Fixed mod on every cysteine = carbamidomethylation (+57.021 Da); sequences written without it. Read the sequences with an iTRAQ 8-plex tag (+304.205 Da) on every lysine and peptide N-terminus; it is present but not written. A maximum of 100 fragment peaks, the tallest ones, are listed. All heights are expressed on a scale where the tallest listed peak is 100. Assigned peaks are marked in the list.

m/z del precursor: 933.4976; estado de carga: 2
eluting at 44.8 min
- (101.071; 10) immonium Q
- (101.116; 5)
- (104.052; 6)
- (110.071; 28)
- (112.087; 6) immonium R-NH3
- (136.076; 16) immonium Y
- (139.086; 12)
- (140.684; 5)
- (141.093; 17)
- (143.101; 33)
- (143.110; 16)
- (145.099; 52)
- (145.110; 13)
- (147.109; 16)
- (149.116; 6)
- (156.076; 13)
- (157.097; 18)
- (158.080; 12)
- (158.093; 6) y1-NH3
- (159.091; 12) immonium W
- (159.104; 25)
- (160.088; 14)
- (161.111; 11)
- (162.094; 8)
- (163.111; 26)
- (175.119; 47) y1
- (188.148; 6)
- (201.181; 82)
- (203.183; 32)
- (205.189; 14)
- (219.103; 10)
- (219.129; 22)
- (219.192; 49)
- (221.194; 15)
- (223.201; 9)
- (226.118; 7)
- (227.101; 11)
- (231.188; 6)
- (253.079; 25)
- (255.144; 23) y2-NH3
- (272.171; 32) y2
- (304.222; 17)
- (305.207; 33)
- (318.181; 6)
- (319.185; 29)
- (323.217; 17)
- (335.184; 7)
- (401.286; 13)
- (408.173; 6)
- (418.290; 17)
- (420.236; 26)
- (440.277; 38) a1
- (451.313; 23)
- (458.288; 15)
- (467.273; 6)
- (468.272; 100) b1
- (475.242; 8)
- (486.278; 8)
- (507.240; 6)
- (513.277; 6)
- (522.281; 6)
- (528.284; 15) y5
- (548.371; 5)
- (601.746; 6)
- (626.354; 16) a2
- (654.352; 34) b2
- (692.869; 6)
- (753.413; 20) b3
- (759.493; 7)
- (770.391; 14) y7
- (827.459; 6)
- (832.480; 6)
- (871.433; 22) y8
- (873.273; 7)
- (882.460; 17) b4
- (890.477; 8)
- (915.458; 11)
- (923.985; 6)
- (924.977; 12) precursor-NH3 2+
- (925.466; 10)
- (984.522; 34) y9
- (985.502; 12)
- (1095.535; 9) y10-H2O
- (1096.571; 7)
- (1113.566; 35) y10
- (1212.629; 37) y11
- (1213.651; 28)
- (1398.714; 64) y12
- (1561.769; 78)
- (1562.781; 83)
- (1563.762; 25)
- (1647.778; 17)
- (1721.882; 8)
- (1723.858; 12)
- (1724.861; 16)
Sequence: YWVELTNQGAQPR (confident)
Elemental formula: C77[13C]7H128N23[15N]O24 | Monoisotopic mass: 1864.9739 Da | Error: +3.6 ppm | Intensity explained: 33% | Backbone bonds with an ion: 9 of 12 | Stretches of unproven order: N7-Q8, G9-Q11

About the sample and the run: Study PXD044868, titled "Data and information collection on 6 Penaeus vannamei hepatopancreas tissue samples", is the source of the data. This sample is of Penaeus vannamei origin. The sample: material: hepatopancreas; treatment: white spot syndrome virus infection; time: 12 h post infection. Proteins were digested with trypsin. Run on Q Exactive HF.